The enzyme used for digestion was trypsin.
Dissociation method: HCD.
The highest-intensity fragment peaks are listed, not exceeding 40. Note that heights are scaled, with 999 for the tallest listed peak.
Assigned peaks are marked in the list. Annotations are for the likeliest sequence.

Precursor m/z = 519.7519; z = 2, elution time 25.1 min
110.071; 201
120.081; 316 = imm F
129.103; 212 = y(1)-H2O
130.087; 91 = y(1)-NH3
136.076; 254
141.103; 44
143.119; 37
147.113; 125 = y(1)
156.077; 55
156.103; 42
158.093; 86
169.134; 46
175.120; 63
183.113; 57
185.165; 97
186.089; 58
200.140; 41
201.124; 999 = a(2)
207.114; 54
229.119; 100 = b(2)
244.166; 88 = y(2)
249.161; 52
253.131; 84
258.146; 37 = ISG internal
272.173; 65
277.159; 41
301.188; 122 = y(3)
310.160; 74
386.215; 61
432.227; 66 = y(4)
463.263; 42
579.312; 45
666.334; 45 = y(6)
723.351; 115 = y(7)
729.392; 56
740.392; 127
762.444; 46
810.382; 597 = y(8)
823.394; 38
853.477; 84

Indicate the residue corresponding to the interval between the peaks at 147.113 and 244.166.
It works out to 97.053, which fits proline (P) (residue mass 97.053).

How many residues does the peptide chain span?
Length: 10 residues.

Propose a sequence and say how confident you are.
DISGSFMGPK - near certain

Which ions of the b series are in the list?
b2.

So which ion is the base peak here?
The peak at m/z 201.124 is the ion a(2), which here means the first 2 residues (DI), charge 1+, minus CO.

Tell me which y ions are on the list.
y1, y2, y3, y4, y6, y7 and y8.

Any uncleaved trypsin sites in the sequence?
No site was missed.